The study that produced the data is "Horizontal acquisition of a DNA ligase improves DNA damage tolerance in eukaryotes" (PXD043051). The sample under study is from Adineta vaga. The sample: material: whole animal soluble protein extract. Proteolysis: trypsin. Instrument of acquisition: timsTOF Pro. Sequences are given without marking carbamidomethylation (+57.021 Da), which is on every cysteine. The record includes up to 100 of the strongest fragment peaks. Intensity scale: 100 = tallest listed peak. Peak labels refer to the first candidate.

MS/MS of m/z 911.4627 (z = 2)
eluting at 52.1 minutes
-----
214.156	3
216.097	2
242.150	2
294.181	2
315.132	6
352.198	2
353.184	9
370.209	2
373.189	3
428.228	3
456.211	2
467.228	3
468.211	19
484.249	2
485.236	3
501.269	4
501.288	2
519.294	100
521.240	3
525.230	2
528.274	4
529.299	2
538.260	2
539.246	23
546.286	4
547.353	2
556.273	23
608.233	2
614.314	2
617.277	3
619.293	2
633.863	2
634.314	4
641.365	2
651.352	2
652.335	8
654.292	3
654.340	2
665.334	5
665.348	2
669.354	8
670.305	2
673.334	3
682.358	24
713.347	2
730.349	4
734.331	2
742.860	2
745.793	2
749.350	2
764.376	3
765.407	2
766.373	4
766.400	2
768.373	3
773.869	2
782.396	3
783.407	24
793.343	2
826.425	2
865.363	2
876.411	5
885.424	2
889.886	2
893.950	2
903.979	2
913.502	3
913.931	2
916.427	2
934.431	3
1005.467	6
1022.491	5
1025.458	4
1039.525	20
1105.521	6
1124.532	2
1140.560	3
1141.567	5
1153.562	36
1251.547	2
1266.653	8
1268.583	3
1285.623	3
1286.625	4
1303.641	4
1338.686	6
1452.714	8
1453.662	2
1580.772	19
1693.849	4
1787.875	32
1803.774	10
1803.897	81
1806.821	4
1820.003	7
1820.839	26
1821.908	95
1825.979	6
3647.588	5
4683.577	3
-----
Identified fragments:
y2 +FK: 294.181
y4 +PQ: 519.294
y5 +Y: 682.358
y9: 1153.562
y10 +L: 1266.653
y12 +DA: 1452.714
y13 +Q: 1580.772
y14 +I: 1693.849
b2 +QI: 242.150
b3 +Q: 370.209
b4 +D: 485.236
b5 +A: 556.273
b6 +L: 669.354
b7 +N: 783.407
b9 +QQ: 1039.525
b10 +T: 1140.560
b11 +Y: 1303.641
y5-17: 665.334
y6-18: 765.407
b3-18: 352.198
b3-17: 353.184
b4-18: 467.228
b4-17: 468.211
b5-18: 538.260
b5-17: 539.246
b6-18: 651.352
b6-17: 652.335
b7-17: 766.373
b9-17: 1022.491
b11-18: 1285.623
a2: 214.156
a6: 641.365
prec: 1821.908
internal QDA: 315.132
internal PQF: 373.189
internal LNQQ: 484.249
internal QQTY: 521.240
ID: QIQDALNQQTYPQFK
Posterior probability: 0.99
Competing matches: none
Mods: none
Molecular formula: C81H124N22O26
Calculated monoisotopic mass: 1820.9057 Da
Precursor error: +2.8 ppm
Bond coverage: 11 of 14
Order not fixed by the main ion series: P12-Q13, F14-K15